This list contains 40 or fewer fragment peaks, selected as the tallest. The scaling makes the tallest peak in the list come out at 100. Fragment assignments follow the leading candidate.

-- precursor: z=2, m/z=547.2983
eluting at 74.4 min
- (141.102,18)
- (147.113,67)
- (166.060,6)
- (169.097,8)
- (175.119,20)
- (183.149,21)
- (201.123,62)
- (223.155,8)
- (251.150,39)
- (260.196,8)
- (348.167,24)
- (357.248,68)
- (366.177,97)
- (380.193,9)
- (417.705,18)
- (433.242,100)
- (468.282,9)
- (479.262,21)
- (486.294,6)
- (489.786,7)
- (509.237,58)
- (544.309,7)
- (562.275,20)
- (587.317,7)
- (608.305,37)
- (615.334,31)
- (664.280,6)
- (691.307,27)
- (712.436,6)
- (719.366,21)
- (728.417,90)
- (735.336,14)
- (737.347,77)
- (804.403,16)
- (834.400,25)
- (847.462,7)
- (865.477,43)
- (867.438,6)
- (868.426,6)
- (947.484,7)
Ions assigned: [(147.113, "y1 +K"), (260.196, "y2 +I"), (357.248, "y3 +P"), (486.294, "y4 +E"), (615.334, "y5 +E"), (728.417, "y6 +L"), (865.477, "y7 +H"), (433.242, "y7++"), (489.786, "y8++ +I"), (366.177, "b3 +DIH"), (479.262, "b4 +L"), (608.305, "b5 +E"), (737.347, "b6 +E"), (834.400, "b7 +P"), (417.705, "b7++"), (947.484, "b8 +I"), (468.282, "y4-H2O"), (847.462, "y7-H2O"), (348.167, "b3-H2O"), (201.123, "a2"), (223.155, "int. IH-CO"), (251.150, "int. IH"), (380.193, "int. HLE"), (509.237, "int. HLEE")]
Proposed peptides:
- DIHLEEPIK: high
Modifications: none; Molecular formula: C49H80N12O16; Calculated monoisotopic mass: 1092.5815 Da; Matched intensity: 81%; Cleavages seen: 8 of 8; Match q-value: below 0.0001; Organism: Bdellovibrio bacteriovorus; Residues the ladder does not order: none

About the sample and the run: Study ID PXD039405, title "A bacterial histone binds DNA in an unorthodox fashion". The sample: organism: Bdellovibrio bacteriovorus; material: cells; extract: whole cell extract; method: Q Exactive, HCD, 120 min gradient. Enzyme used for proteolysis: trypsin. Precursor fragmentation: HCD.